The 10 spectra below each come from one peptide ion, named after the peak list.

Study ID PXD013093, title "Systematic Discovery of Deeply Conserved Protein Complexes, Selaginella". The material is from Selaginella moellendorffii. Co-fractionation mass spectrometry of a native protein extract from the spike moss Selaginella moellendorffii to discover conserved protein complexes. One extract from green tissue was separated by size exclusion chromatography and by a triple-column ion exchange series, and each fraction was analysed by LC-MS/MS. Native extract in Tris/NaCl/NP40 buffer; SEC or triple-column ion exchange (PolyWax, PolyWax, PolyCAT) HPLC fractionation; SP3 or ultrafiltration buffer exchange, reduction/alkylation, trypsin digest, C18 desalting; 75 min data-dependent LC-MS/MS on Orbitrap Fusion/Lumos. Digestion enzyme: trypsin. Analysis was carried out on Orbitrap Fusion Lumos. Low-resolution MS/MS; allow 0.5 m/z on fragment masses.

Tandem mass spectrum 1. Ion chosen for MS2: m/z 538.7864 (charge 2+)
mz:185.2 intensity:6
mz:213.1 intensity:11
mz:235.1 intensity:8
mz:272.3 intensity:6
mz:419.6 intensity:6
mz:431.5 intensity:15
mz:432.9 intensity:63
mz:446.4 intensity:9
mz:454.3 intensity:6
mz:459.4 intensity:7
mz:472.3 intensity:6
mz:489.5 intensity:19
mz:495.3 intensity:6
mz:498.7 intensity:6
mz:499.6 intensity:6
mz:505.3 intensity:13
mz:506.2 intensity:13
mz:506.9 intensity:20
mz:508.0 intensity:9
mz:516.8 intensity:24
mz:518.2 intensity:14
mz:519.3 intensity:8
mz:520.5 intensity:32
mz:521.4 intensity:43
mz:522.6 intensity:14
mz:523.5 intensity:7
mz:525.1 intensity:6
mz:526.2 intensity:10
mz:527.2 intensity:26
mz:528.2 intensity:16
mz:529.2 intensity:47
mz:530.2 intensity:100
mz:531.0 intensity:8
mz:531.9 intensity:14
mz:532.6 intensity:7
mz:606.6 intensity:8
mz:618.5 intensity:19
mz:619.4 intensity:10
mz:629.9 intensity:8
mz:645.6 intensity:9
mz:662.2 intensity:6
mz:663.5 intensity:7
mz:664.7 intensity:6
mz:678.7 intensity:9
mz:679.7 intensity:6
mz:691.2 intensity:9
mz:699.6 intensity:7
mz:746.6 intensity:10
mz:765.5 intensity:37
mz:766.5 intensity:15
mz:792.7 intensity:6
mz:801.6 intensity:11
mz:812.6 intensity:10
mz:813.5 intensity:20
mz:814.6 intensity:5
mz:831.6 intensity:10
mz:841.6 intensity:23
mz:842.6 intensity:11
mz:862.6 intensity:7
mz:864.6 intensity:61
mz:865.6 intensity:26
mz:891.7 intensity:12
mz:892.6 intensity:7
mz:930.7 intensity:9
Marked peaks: 530.2 [prec-18^2+], 432.9 [y8^2+], 864.6 [y8], 765.5 [y7], 865.6 [y8 isotope], 813.5 [b8-18], 618.5 [y6], 489.5 [y9^2+], 431.5 [a4], 766.5 [y7 isotope], 213.1 [b2], 619.4 [y6 isotope], 831.6 [b8], 930.7 [b9], 645.6 [b6], 459.4 [b4], 185.2 [a2], 814.6 [b8-18 isotope]
Candidate: VLVM[Oxidation]GEGEVK
How sure: almost certain, 99%
Monoisotopic mass: 1075.5583 Da; Intensity explained: 44%

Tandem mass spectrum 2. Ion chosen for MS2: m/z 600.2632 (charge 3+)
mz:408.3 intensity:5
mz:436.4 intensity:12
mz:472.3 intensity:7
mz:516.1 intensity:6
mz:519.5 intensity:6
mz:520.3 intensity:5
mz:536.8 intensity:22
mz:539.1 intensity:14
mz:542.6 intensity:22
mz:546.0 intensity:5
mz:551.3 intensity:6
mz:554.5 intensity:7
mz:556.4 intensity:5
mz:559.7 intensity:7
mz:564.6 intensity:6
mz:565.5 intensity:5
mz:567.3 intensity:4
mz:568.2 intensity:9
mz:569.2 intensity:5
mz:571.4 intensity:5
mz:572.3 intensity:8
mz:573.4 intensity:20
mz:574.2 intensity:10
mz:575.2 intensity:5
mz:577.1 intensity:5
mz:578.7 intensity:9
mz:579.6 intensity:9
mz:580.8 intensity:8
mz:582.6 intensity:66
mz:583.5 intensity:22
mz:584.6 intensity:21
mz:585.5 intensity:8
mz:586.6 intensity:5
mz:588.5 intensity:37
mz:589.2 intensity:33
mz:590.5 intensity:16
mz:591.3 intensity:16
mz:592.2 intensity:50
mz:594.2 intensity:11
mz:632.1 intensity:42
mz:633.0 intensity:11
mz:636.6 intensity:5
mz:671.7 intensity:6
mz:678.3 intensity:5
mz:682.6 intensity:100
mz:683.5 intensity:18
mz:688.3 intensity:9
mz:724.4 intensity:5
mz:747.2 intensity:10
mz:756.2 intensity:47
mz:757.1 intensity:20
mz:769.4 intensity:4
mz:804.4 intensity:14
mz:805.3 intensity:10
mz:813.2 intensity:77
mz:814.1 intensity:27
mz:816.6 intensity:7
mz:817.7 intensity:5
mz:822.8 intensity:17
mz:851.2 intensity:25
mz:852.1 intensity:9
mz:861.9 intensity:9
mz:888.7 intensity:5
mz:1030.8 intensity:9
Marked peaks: 682.6 [y12^2+], 813.2 [y14^2+], 582.6 [y10^2+], 756.2 [y13^2+], 632.1 [y11^2+], 436.4 [b4], 688.3 [y6-17]
Candidate: SSNFTVSSM[Oxidation]HGEM[Oxidation]PQK
How sure: highly likely, 90%
Monoisotopic mass: 1797.7662 Da; Intensity explained: 35%

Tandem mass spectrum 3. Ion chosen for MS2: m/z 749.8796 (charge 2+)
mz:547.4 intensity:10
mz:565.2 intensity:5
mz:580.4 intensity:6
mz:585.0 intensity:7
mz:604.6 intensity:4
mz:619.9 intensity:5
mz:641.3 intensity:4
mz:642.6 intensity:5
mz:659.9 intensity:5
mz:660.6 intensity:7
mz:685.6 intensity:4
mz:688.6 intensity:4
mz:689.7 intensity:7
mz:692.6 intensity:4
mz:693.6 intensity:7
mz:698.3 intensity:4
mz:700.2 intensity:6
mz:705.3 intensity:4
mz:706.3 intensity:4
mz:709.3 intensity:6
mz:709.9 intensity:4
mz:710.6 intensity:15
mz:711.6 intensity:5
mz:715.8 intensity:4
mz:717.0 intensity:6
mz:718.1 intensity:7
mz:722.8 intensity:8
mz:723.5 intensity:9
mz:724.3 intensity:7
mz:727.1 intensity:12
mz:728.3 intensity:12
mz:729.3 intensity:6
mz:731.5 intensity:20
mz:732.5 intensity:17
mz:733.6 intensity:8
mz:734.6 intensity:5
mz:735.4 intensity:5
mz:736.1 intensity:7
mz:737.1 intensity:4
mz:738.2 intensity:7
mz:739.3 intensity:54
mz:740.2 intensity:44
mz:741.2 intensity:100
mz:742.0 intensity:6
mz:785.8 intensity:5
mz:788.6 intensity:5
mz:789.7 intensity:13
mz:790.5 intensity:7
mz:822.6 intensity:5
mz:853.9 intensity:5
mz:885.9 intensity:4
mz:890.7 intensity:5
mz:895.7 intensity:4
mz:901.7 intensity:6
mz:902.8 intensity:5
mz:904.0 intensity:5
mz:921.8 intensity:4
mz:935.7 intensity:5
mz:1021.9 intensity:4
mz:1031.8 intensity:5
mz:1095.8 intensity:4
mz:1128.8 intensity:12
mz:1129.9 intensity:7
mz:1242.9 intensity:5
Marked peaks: 741.2 [prec-18^2+], 710.6 [b6], 789.7 [y7], 1128.8 [y10], 547.4 [y5], 693.6 [b6-17], 660.6 [y6], 790.5 [y7 isotope], 1129.9 [y10 isotope], 580.4 [b5-17], 822.6 [b7-17], 642.6 [y6-18], 1242.9 [y11], 1031.8 [y9], 935.7 [b8-17], 711.6 [b6 isotope], 692.6 [b6-18]
Candidate: QQNPEIEISGEVR
How sure: almost certain, 99%
Monoisotopic mass: 1497.7423 Da; Intensity explained: 37%

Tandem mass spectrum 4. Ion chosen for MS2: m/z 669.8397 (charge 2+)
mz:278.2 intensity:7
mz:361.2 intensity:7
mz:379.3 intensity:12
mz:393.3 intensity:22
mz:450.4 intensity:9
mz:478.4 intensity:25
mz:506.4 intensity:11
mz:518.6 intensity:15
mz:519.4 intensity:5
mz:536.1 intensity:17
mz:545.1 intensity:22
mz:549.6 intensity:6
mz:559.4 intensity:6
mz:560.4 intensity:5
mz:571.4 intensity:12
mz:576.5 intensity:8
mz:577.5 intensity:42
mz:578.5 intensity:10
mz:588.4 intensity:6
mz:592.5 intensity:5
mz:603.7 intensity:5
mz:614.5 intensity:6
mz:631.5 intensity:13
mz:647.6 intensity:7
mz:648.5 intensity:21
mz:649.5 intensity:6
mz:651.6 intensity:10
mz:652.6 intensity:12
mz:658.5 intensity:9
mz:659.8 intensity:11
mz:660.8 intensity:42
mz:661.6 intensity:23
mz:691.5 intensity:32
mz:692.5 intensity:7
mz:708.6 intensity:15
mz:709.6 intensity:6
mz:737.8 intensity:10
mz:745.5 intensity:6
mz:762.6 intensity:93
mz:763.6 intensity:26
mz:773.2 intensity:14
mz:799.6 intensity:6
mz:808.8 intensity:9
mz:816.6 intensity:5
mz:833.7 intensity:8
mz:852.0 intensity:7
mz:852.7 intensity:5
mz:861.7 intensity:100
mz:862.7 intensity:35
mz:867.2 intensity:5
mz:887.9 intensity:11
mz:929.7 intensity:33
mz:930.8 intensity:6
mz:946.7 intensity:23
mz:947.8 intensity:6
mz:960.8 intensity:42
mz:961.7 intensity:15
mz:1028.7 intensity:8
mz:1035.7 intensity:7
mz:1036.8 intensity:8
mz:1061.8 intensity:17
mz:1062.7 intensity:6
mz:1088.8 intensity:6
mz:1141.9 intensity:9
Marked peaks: 861.7 [y8], 762.6 [y7], 577.5 [y5 or b5], 960.8 [y9], 660.8 [prec-18^2+], 862.7 [y8 isotope], 929.7 [b9-17], 691.5 [y6], 763.6 [y7 isotope], 478.4 [b4], 946.7 [b9], 545.1 [y10^2+], 393.3 [y3], 648.5 [b6], 1061.8 [b10], 536.1 [y10-18^2+], 961.7 [y9 isotope], 631.5 [b6-17], 379.3 [b3], 506.4 [y4], 450.4 [a4], 833.7 [b8], 278.2 [y2], 692.5 [y6 isotope], 361.2 [b3-18], 930.8 [b9-17 isotope], 1088.8 [y10], 549.6 [a5], 649.5 [b6 isotope], 1062.7 [b10 isotope], 947.8 [b9 isotope], 816.6 [b8-17]
Candidate: YSQVVANALDMK
How sure: almost certain, 99%
Monoisotopic mass: 1337.6649 Da; Intensity explained: 72%

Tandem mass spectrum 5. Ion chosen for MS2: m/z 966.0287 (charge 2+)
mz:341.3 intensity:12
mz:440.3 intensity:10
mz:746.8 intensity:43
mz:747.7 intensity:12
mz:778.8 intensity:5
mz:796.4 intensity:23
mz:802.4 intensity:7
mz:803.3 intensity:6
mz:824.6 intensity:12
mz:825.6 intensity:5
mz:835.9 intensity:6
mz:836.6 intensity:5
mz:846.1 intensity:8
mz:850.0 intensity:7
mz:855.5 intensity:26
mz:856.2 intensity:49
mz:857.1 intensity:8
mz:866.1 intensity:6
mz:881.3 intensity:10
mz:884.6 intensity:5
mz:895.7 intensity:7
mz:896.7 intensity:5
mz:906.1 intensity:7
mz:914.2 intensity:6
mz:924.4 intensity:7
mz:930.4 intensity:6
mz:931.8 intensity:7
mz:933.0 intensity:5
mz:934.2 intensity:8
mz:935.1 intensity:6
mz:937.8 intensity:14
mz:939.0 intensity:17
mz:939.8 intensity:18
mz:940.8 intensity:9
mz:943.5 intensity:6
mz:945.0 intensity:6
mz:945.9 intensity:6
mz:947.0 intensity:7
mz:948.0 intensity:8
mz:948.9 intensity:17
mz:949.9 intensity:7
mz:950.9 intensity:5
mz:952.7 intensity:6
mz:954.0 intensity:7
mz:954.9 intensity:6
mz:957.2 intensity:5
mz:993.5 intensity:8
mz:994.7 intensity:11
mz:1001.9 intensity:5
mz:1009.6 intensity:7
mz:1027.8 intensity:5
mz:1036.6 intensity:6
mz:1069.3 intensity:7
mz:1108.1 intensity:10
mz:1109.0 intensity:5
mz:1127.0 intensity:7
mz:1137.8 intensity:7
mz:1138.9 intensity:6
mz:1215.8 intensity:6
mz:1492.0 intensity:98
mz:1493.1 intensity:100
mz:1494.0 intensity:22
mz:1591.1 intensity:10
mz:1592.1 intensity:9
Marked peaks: 1493.1 [y13 isotope], 1492.0 [y13], 746.8 [y13^2+], 796.4 [y14^2+], 937.8 [y8], 341.3 [b4], 824.6 [y7], 994.7 [b10], 1591.1 [y14], 440.3 [b5], 881.3 [y16^2+], 1108.1 [b11], 1592.1 [y14 isotope], 895.7 [b9], 1137.8 [y10], 825.6 [y7 isotope], 1109.0 [b11 isotope], 896.7 [b9 isotope], 957.2 [prec-18^2+]
Candidate: AVAVVPQETVLFNDTISK
How sure: highly likely, 90%
Monoisotopic mass: 1930.0411 Da; Intensity explained: 50%

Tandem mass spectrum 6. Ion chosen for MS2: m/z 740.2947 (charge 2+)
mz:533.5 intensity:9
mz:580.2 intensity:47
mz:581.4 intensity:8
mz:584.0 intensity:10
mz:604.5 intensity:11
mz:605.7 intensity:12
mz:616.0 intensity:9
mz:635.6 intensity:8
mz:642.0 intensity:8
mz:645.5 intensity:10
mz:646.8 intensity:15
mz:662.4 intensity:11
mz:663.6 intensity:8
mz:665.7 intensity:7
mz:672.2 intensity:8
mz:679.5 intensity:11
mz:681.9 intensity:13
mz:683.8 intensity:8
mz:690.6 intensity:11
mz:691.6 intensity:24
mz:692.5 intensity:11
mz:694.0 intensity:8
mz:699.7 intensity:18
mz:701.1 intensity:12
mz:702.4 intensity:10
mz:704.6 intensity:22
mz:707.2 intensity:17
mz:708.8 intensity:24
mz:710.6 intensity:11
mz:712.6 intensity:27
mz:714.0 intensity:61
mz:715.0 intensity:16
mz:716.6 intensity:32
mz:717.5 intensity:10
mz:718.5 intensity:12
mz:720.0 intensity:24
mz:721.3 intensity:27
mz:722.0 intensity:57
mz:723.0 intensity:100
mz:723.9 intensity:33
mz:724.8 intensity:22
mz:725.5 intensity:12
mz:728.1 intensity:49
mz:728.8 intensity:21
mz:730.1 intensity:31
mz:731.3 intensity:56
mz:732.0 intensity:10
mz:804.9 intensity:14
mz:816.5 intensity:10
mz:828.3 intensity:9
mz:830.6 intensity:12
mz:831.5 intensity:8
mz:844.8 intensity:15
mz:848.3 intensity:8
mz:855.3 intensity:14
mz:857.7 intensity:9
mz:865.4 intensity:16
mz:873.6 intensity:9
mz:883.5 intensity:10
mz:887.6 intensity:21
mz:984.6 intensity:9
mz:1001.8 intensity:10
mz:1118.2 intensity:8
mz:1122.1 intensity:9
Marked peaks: 731.3 [prec-18^2+], 580.2 [y5], 887.6 [y8], 581.4 [y5 isotope]
Candidate: AYDENGSYSNM[Oxidation]GR
How sure: highly likely, 90%
Monoisotopic mass: 1478.5732 Da; Intensity explained: 11%

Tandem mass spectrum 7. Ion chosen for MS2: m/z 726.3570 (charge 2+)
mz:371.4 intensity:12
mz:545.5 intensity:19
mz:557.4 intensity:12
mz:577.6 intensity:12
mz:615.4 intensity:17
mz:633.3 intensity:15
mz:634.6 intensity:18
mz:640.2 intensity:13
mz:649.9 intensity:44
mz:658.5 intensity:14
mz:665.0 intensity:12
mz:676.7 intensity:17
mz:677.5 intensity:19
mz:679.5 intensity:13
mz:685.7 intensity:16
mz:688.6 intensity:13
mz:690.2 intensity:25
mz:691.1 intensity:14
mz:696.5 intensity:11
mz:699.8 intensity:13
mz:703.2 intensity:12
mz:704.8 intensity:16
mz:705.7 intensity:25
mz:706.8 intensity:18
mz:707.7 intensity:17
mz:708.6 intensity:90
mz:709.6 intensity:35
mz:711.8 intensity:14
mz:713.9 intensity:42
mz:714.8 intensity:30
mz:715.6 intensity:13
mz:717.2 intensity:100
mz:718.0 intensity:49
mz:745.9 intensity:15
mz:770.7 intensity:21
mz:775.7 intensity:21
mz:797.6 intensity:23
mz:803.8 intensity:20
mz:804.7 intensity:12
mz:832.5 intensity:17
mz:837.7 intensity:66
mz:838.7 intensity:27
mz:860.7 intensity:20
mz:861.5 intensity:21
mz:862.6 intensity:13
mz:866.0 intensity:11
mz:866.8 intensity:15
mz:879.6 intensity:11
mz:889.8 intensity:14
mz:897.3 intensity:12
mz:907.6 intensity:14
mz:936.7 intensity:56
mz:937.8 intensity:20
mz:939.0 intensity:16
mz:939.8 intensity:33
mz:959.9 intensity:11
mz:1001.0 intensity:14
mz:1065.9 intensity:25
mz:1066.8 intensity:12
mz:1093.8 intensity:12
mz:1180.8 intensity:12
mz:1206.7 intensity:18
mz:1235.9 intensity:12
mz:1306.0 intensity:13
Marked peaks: 717.2 [prec-18^2+], 708.6 [y5], 837.7 [y6], 936.7 [y7], 709.6 [y5 isotope], 838.7 [y6 isotope], 1065.9 [y8], 937.8 [y7 isotope], 545.5 [y4], 1206.7 [b10], 615.4 [b6], 907.6 [b8], 1180.8 [y9], 1093.8 [b9], 1066.8 [y8 isotope], 879.6 [a8]
Candidate: VGDDEVEYWIVK
How sure: almost certain, 99%
Monoisotopic mass: 1450.6980 Da; Intensity explained: 38%

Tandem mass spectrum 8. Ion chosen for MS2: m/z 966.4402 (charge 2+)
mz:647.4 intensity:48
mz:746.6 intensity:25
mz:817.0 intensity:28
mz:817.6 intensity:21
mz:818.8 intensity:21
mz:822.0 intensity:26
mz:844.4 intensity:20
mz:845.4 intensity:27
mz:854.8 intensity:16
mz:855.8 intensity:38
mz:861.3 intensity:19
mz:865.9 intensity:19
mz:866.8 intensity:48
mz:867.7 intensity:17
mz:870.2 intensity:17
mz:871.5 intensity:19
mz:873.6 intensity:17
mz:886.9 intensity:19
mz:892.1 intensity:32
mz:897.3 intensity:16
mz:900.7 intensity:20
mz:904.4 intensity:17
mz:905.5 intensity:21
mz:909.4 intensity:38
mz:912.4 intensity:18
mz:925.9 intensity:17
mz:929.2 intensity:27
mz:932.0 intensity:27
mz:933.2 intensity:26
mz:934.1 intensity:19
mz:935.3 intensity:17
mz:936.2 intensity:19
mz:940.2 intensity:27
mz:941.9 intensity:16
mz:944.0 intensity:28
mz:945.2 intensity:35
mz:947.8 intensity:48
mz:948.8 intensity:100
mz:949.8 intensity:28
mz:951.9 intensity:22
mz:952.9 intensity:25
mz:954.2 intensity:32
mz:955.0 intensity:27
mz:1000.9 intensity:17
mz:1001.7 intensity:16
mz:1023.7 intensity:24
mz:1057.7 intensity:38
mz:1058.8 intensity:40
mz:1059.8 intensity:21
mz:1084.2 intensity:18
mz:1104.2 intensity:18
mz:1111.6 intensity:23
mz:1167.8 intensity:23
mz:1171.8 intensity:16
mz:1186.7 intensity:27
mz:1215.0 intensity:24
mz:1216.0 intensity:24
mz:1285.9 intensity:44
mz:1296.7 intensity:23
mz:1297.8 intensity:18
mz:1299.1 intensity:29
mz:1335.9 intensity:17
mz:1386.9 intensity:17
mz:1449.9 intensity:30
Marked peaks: 647.4 [y5], 1285.9 [b10], 909.4 [y7], 1186.7 [b9], 746.6 [y6], 1023.7 [b8], 1167.8 [y9], 1296.7 [y10], 1297.8 [y10 isotope], 1386.9 [b11]
Candidate: DYLLMEEEYVTNQER
How sure: highly likely, 90%
Monoisotopic mass: 1930.8619 Da; Intensity explained: 17%

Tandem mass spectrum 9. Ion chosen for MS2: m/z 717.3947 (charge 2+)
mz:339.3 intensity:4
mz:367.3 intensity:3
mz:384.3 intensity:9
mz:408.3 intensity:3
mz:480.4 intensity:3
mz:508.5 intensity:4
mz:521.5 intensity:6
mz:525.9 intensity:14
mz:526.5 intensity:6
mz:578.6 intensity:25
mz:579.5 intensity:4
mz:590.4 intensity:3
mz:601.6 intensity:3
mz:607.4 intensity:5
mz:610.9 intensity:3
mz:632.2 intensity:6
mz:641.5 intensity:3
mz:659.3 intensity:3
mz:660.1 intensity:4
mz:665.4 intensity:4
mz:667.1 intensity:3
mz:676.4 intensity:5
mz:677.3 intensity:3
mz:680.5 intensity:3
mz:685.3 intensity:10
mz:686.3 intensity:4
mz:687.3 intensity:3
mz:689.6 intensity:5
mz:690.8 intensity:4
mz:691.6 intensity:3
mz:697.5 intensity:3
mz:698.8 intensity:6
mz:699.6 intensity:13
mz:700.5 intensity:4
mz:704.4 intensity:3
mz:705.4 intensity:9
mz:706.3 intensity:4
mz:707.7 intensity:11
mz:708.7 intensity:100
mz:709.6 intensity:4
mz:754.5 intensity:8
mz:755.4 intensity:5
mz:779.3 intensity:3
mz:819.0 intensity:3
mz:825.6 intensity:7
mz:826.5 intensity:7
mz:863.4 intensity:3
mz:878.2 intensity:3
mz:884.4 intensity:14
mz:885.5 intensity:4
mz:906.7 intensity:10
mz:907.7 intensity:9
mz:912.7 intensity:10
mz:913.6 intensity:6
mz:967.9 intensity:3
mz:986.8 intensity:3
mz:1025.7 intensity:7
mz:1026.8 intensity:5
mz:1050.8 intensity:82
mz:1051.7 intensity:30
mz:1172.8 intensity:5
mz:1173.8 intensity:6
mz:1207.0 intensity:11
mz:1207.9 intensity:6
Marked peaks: 708.7 [prec-18^2+], 1050.8 [y9], 1051.7 [y9 isotope], 525.9 [y9^2+], 1207.0 [y11], 384.3 [b4], 521.5 [y4], 1207.9 [y11 isotope], 1173.8 [b11], 367.3 [b4-17], 697.5 [b7-18]
Candidate: QVGVPSM[Oxidation]VVFLNK
How sure: highly likely, 90%
Monoisotopic mass: 1432.7748 Da; Intensity explained: 48%

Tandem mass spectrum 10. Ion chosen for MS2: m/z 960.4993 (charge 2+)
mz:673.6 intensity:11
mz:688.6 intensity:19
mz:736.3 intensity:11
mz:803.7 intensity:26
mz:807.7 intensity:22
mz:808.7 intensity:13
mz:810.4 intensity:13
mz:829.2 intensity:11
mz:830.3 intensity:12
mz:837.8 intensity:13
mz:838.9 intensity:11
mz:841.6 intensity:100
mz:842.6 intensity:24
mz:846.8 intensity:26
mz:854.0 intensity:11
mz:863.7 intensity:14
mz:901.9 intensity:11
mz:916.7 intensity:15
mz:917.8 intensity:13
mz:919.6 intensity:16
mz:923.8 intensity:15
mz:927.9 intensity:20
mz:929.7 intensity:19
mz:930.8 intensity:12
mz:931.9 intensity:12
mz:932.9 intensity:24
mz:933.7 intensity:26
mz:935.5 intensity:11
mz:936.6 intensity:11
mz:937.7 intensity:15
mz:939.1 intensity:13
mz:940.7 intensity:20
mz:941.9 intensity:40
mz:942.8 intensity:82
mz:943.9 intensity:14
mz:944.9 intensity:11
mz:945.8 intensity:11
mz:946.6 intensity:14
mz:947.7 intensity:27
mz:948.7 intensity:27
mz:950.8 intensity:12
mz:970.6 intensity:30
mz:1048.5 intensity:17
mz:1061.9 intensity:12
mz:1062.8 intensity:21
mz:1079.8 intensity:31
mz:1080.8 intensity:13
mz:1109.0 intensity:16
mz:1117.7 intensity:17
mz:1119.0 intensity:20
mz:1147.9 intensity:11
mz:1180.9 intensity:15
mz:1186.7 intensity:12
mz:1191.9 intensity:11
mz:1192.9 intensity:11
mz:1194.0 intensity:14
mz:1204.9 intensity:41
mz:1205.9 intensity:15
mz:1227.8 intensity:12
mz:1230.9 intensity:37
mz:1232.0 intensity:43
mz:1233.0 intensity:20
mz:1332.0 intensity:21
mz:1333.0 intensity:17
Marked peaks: 841.6 [y9], 1204.9 [y12], 1079.8 [b9], 970.6 [y10], 803.7 [b7], 933.7 [b8-17], 842.6 [y9 isotope], 688.6 [a6], 1117.7 [y11], 1205.9 [y12 isotope], 1080.8 [b9 isotope], 837.8 [y16^2+], 950.8 [b8], 673.6 [y7]
Candidate: VFLENLSFEPAGGSPTVR
How sure: highly likely, 90%
Monoisotopic mass: 1918.9789 Da; Intensity explained: 29%